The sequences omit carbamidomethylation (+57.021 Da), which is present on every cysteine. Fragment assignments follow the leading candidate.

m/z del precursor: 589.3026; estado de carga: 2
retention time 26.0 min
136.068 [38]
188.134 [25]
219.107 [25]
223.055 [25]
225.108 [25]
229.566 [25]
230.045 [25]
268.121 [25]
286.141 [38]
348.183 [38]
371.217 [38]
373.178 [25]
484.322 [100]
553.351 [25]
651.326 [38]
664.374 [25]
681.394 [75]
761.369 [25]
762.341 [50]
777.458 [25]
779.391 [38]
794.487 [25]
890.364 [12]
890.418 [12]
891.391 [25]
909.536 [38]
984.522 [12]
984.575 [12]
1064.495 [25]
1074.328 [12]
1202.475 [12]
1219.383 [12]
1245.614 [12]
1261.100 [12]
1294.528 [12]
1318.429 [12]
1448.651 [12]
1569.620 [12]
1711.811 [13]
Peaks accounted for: 286.141 is b3 | 484.322 is y4 | 553.351 is y5-98 | 651.326 is y5 | 681.394 is y6-98 | 761.369 is y6-18 | 762.341 is y6-17 | 779.391 is y6 | 794.487 is y7-98 | 890.418 is b8 | 909.536 is y8-98 | 1064.495 is y9
Possible identities:
#1 LGDLQS[Phospho]PVLR, probability 0.99
Theoretical neutral mass: 1176.5904 Da
Precursor mass error: +0.2 ppm
Bonds covered: 6 of 9
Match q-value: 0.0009
Measured neutral mass: 1176.591 Da
Residues whose order the peaks leave open: G2-D3, P7-V8, L9-R10

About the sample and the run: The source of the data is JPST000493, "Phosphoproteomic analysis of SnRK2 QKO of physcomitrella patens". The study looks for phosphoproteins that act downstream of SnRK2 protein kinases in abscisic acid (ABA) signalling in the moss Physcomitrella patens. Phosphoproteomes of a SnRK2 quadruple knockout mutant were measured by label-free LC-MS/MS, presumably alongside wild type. The digestion used trypsin. Instrument | TripleTOF 5600.